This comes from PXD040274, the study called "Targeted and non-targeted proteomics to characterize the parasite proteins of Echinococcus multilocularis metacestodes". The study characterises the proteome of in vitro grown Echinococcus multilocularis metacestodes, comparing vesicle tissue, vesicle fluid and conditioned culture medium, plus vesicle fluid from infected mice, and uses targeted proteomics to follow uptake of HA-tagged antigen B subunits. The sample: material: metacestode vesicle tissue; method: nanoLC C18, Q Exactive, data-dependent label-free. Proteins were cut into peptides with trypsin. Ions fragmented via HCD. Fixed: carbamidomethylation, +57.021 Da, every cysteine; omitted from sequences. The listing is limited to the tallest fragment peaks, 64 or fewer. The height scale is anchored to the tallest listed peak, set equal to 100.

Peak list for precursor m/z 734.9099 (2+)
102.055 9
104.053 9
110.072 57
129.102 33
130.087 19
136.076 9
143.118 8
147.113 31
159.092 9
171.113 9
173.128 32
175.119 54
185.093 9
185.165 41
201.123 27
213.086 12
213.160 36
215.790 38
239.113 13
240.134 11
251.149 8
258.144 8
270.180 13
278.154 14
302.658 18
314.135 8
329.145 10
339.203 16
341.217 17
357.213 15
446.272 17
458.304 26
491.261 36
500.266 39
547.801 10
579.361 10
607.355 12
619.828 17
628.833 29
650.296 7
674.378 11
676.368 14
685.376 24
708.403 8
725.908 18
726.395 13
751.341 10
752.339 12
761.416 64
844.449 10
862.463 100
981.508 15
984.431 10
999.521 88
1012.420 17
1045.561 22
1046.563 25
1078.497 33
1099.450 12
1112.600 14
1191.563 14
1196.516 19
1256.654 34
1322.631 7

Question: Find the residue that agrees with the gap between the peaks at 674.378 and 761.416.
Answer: Taking the difference yields 87.038, in agreement with serine (S), residue mass 87.032.

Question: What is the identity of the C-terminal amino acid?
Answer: Arginine (R).

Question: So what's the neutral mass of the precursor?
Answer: Computed: 1467.805 Da. Method: (m/z − 1.00728) × 2.

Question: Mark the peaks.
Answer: 102.055 Imm-E; 110.072 Imm-H; 143.118 internal LG-CO; 171.113 internal LG; 173.128 internal SL-CO; 175.119 y1; 185.165 a2; 201.123 internal SL; 213.160 b2; 239.113 internal HT; 240.134 internal LGS-H2O; 251.149 internal LH; 258.144 internal LGS; 270.180 b3; 339.203 b4-H2O; 357.213 b4; 458.304 y4; 491.261 y9-H2O++; 500.266 y9++; 547.801 y10-H2O++; 579.361 a6; 607.355 b6; 619.828 y12-H2O++; 628.833 y12++; 674.378 y6; 676.368 y13-H2O++; 685.376 y13++; 708.403 b7; 725.908 precursor-H2O++; 726.395 precursor-NH3++; 761.416 y7; 844.449 y8-H2O; 862.463 y8; 981.508 y9-H2O; 999.521 y9; 1112.600 y10; 1256.654 y12

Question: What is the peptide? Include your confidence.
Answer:
#1 VLGSLHTSSEAVLR, 0.99

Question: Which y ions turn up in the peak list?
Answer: y1, y4, y6, y7, y8, y9, y10, y12 and y13.

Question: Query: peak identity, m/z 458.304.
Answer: It is y4 at m/z 458.304: the last 4 residues (AVLR), charge 1+.

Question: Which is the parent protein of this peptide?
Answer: Expressed conserved protein (EmuJ_000234400, A0A087W1Y3), residues 84 to 97.